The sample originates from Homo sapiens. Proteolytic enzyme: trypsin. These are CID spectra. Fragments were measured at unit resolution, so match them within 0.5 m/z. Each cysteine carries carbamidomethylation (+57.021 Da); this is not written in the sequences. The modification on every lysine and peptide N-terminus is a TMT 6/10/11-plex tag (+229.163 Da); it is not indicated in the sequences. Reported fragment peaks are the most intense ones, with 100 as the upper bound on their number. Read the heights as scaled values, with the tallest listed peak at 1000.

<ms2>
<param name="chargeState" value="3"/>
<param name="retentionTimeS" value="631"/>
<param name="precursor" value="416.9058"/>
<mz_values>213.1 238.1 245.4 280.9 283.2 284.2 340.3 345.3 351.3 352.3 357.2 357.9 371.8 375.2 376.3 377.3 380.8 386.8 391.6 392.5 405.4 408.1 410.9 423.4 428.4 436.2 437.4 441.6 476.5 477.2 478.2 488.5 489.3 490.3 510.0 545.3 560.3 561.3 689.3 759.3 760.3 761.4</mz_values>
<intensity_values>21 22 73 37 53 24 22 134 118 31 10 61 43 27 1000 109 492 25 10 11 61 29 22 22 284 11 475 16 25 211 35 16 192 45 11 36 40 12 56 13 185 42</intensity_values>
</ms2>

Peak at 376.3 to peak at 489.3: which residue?
The peaks are 113.0 apart, matching leucine or isoleucine (L/I) with residue mass 113.1.

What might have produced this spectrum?
SCPDAIK (confidence 0.95)

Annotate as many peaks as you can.
mz,ion
376.3,y(1)
489.3,y(2)
560.3,y(3)
386.8,y(5)++
477.2,b(2)
689.3,b(4)
345.3,b(4)++
760.3,b(5)
380.8,b(5)++
437.4,b(6)++
428.4,b(6)-H2O++
377.3,y(1) 13C
478.2,b(2) 13C
490.3,y(2) 13C
561.3,y(3) 13C
761.4,b(5) 13C

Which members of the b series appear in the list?
b2, b4, b5 and b6.

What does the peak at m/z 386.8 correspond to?
The peak at m/z 386.8 is assigned to y(5)++, which represents the last 5 residues (PDAIK), charge 2+.

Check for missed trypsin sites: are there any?
No missed sites.